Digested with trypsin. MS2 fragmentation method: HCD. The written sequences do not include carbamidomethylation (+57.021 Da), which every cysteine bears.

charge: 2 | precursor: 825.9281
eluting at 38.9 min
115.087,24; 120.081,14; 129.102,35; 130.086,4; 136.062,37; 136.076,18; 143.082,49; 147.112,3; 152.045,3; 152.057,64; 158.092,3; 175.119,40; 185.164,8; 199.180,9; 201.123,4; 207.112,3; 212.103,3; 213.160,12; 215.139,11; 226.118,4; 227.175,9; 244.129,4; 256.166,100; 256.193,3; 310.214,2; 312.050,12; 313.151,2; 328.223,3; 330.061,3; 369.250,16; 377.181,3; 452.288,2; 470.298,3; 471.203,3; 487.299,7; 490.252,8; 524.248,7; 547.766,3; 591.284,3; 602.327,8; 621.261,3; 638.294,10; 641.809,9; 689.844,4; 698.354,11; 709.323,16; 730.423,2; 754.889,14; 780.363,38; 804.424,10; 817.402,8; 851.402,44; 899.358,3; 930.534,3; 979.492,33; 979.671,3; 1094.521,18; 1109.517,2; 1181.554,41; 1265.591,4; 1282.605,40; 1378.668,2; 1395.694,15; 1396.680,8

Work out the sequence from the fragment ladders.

For precursor m/z 825.9281 and charge 2+: neutral mass 1649.842 Da.

y series, C-terminal residue first, counted from water plus a proton (19.018):
y1 175.119: +156.101 = R
y3 377.181: +202.062 = perhaps A + M, or D + S (order unknown)
y4 524.248: +147.067 = F
y5 638.294: +114.046 = N
y6 709.323: +71.029 = A
y7 780.363: +71.040 = A
y8 851.402: +71.039 = A
y9 979.492: +128.090 = K
y10 1094.521: +115.029 = D
y11 1181.554: +87.033 = S
y12 1282.605: +101.051 = T
y13 1395.694: +113.089 = L/I
From the last y ion to the intact peptide (MH+): 255.15 = perhaps R + V (order unknown)

Reading the b ions from the N-terminus, with a proton (1.007) as the start:
b? 143.082: +142.075 = perhaps A + A
b? 256.166: +113.084 = L/I
b? 369.250: +113.084 = L/I
b? 470.298: +101.048 = T

Sequence with mass gaps: <142.075>LLTSDKAAANF<202.062>R. I and L are not distinguished.

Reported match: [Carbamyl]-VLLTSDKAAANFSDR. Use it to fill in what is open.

142.075 Da is [Carbamyl]-V, whose residues add up to 142.074.
202.062 Da is SD, whose residues add up to 202.059.
Its calculated mass is 1649.837 Da, and the precursor gives 1649.842.

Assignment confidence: firm, 99%
Ion assignments: {"b2": 256.166, "b1": 143.082, "y8": 851.402, "y11": 1181.554, "y12": 1282.605, "y1": 175.119, "y7": 780.363, "y9": 979.492, "a1": 115.087, "y10": 1094.521, "b3": 369.250, "y6": 709.323, "y13": 1395.694, "y14²⁺": 754.889, "imm F": 120.081, "y13²⁺": 698.354, "internal LT": 215.139, "y5": 638.294, "internal LL": 227.175, "internal LL-CO": 199.180, "y12²⁺": 641.809, "y9²⁺": 490.252, "y4": 524.248, "internal DK": 244.129, "y12-NH3": 1265.591, "y3": 377.181, "internal LLT": 328.223, "y11²⁺": 591.284, "y10²⁺": 547.766, "b4": 470.298, "y1-NH3": 158.092, "y5-NH3": 621.261, "b4-H2O": 452.288, "internal LLT-H2O": 310.214, "y13-NH3": 1378.668}